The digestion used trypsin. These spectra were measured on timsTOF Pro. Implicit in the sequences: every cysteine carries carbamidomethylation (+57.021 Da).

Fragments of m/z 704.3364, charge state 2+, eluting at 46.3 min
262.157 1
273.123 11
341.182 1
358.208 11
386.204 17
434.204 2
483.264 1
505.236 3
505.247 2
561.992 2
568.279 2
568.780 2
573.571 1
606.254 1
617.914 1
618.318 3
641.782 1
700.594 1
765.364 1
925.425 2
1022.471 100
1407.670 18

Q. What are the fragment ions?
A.
* 434.204 = y4
* 505.236 = y5
* 618.318 = y6
* 925.425 = y8
* 1022.471 = y9
* 568.279 = y10^2+
* 273.123 = b3
* 386.204 = b4
* 483.264 = b5
* 358.208 = a4
* 1407.670 = p
* 568.780 = y10^2+ isotope

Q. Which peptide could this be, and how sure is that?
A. SANIPCFLAGDSR (99%)

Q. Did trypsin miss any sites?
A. None.

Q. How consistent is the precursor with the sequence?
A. The theoretical value, m/z 704.3379, yields a relative error of -2.1 ppm.

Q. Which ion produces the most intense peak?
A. The ion observed at m/z 1022.471 is y9. It represents the last 9 residues (PCFLAGDSR), charge 1+.